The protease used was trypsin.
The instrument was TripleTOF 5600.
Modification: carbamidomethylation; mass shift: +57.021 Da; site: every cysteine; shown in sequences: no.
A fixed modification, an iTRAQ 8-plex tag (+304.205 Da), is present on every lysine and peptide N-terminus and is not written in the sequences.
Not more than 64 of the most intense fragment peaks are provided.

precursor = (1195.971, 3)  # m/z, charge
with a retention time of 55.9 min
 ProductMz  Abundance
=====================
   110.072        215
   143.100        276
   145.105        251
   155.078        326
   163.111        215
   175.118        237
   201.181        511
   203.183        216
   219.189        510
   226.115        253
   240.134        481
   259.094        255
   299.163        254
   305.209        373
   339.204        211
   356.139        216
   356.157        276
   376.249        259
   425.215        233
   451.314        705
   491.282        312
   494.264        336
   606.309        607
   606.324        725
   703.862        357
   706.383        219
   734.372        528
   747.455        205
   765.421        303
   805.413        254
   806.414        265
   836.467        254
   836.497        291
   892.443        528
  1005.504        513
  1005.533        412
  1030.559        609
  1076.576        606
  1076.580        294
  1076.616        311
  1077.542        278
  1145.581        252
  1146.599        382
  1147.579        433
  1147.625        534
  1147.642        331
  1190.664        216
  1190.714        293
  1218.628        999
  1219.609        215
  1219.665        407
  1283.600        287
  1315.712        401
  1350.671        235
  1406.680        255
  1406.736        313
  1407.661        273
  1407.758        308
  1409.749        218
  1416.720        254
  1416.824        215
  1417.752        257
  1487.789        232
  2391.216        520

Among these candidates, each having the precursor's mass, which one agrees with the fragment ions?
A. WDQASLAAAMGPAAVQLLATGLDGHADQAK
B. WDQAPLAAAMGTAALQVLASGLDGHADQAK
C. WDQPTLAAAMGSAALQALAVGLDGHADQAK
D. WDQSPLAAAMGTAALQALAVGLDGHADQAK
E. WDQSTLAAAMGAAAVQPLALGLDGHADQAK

A, i.e. WDQASLAAAMGPAAVQLLATGLDGHADQAK.

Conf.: firm, 99%
Identified fragments: 110.072 is Imm-H; 226.115 is int. GPA; 240.134 is int. PAA; 305.209 is intact tag; 339.204 is int. PAAV; 451.314 is y1; 491.282 is b1; 606.324 is b2; 706.383 is a3; 734.372 is b3; 805.413 is b4; 806.414 is b4 13C; 836.467 is y5; 892.443 is b5; 1005.533 is b6; 1030.559 is y7; 1076.576 is b7; 1145.581 is y8; 1147.625 is b8; 1218.628 is b9; 1315.712 is y10; 1406.680 is b11; 1416.720 is y11; 1417.752 is y27-H2O++; 1487.789 is y12